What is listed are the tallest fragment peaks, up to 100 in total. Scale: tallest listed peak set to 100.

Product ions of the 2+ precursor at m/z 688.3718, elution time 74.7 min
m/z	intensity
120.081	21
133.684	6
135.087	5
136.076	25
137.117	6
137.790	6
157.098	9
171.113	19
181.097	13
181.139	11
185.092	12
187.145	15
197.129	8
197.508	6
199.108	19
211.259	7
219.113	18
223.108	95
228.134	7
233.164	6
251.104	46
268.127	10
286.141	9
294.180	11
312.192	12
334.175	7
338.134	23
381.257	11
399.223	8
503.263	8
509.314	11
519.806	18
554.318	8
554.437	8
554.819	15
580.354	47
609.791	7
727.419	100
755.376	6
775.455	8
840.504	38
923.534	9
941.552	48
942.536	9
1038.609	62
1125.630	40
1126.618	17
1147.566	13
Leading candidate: SYSPTLFAQTVR[+6.0201]
Posterior probability: 0.99
Calculated mass: 1374.7239 Da | Mass error: +3.7 ppm | Intensity explained: 82% | Backbone bonds with an ion: 9 of 11 | Protein match: Ubiquitin conjugation factor E4 A (UBE4A, Q14139) | Protein positions: 938-949 | Protein's organism: Homo sapiens | Observed mass: 1374.729 Da
Ion assignments:
181.139 y1
381.257 y3
509.314 y4
580.354 y5
727.419 y6
840.504 y7
941.552 y8
1038.609 y9
519.806 y9^2+
1125.630 y10
251.104 b2
338.134 b3
923.534 y8-H2O
554.318 y10-H2O^2+
223.108 a2
157.098 int SP-CO
171.113 int PT-CO
181.097 int PT-H2O
185.092 int SP
199.108 int PT
219.113 int FA
268.127 int SPT-H2O
286.141 int SPT
294.180 int PTL-H2O
312.192 int PTL
399.223 int SPTL
120.081 imm F
136.076 imm Y

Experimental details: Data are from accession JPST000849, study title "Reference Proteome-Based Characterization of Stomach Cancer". The sample derives from Homo sapiens. Sample details: strain: SNU-1; material: cells; health: stomach cancer; fraction: fraction 7. Proteolytic enzyme: trypsin. Spectra from Q Exactive, fragmentation method HCD.